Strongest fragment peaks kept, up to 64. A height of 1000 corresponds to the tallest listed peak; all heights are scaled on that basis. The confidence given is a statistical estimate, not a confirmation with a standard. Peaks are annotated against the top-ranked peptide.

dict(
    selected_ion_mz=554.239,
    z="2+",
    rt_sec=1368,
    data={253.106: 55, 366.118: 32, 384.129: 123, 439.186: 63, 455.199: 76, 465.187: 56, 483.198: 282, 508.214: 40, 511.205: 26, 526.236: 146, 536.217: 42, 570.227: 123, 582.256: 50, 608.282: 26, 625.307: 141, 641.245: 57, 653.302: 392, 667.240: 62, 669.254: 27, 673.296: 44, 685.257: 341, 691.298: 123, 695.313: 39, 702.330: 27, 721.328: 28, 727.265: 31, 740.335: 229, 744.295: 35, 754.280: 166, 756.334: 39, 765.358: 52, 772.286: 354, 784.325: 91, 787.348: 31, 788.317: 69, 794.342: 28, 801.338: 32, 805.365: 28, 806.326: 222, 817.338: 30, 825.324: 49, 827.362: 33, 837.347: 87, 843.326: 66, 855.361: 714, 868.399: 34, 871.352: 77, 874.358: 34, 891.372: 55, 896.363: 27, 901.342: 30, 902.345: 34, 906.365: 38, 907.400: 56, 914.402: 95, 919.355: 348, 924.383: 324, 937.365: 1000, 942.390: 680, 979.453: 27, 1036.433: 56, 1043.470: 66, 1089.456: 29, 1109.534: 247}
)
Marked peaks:
* 691.30 = y6
* 806.33 = y7 +D
* 937.37 = y8 +M
* 1036.43 = y9 +V
* 653.30 = b6
* 740.34 = b7 +S
* 855.36 = b8 +D
* 942.39 = b9 +S
* 788.32 = y7-H2O
* 919.36 = y8-H2O
* 837.35 = b8-H2O
* 924.38 = b9-H2O
* 625.31 = a6
* 827.36 = a8
* 914.40 = a9
* 384.13 = internal MDH
* 439.19 = internal DHVS
* 483.20 = internal VMDH
First choice: AVMDHVSDSF (99%)
Mods: none
Elemental formula: C47H70N12O17S
Calculated mass: 1106.4703 Da
Matched intensity: 62%
Organism: Homo sapiens
Residues whose order the peaks leave open: H5-V6

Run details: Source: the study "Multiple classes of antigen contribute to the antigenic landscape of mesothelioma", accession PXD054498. The sample was prepared from Homo sapiens. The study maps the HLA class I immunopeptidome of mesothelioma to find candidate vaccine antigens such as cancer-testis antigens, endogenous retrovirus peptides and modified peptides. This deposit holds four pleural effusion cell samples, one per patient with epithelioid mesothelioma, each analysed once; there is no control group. The sample: material: pleural effusion cells; clinical group: epithelioid malignant pleural mesothelioma; extract: HLA class I peptides (W6/32 immunoprecipitation). Sample preparation did not include digestion with a protease. Instrument = Bruker Daltonics timsTOF series.